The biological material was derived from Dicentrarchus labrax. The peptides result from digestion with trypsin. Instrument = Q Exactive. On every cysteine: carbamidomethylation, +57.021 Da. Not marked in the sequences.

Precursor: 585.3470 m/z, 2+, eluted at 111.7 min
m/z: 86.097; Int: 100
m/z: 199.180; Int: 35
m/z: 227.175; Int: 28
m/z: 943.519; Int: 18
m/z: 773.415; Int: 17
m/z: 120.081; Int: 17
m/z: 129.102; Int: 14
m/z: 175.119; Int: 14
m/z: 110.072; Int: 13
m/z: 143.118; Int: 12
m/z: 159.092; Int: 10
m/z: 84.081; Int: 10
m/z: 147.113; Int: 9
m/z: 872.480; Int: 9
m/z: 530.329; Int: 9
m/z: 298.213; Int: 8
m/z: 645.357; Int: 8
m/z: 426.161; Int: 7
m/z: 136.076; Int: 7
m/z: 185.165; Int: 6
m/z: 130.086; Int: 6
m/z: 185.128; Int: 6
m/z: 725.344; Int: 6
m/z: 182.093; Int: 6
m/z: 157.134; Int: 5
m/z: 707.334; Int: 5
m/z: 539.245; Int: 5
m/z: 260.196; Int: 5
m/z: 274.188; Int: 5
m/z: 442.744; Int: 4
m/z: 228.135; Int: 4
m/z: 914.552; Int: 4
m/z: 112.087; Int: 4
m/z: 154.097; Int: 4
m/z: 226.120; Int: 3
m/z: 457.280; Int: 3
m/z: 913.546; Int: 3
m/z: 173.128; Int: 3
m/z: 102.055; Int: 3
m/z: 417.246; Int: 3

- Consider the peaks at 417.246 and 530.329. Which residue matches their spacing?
  A gap of 113.083 fits leucine or isoleucine (L/I), residue mass 113.084.

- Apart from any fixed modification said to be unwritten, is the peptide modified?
  Nope.

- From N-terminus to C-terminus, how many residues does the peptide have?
  10 residues.

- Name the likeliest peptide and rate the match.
  1. LLAVQDLLER [almost certain]

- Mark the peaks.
  86.097 is L/I immonium, 199.180 is a2+, 227.175 is b2+, 943.519 is y8+, 773.415 is y6+, 175.119 is y1+, 872.480 is y7+, 530.329 is y4+, 298.213 is b3+, 645.357 is y5+, 185.128 is int. LA, 157.134 is int. LA-CO, 228.135 is int. VQ, 112.087 is R-NH3 immonium, 102.055 is E immonium, 417.246 is y3+

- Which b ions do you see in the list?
  b2 and b3.

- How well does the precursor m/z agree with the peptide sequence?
  Calculated m/z: 585.3481; error: -1.8 ppm.

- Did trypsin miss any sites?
  None were missed.

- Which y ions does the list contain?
  y1, y3, y4, y5, y6, y7 and y8.